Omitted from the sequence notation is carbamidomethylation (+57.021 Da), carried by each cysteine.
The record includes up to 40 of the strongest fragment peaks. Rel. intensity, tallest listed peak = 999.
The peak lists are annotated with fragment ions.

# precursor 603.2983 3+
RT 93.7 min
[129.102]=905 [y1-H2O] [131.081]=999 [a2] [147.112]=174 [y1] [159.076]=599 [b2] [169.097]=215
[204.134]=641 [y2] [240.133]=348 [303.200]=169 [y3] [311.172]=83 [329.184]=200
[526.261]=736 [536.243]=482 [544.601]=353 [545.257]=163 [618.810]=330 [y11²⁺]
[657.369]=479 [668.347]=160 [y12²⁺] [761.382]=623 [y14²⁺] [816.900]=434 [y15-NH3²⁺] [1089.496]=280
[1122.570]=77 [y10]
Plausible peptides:
* SAQADVNAAEKQYEVGK (prob. 99%)
Modifications: none; Chemical formula: C76H122N22O29; Precursor mass error: -1.0 ppm; Protein: Agglutination protein (tolC, Q88EE6); Position in protein: 253-269; Observed mass: 1806.873 Da; Residues whose order the peaks leave open: S1-A2, A4-D5, A8-E14

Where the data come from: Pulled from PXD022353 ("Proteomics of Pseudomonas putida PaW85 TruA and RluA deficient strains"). Source species: Pseudomonas putida KT2440. The enzyme used for digestion was trypsin. The spectra were recorded on LTQ Orbitrap XL.